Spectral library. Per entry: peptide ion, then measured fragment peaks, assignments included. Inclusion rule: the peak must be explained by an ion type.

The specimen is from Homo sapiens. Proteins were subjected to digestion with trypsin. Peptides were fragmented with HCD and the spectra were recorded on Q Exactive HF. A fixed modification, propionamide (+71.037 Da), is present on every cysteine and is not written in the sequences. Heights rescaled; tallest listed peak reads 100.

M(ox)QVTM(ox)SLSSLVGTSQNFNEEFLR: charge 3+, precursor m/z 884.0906
1441.675 <100> "y(12)+"
1068.512 <86> "y(8)+"
1283.608 <65> "y(10)+"
1196.574 <47> "y(9)+"
954.470 <46> "y(7)+"
807.399 <43> "y(6)+"
1384.657 <42> "y(11)+"
1424.656 <39> "y(12)-NH3+"
979.428 <31> "b(9)-H2O+"
1423.666 <31> "y(12)-H2O+"
1540.751 <30> "y(13)+"
710.278 <26> "b(6)+"
375.168 <23> "b(3)+"
288.202 <21> "y(2)+"
997.428 <20> "b(9)+"
564.316 <20> "y(4)+"
276.102 <20> "b(2)+"
435.275 <20> "y(3)+"
1092.516 <19> "b(10)-H2O+"
1110.522 <17> "b(10)+"
201.123 <16> "int. VT"
1179.569 <16> "y(21)-NH3++"
823.373 <15> "b(7)+"
1523.734 <15> "y(13)-NH3+"
Certainty: 0.99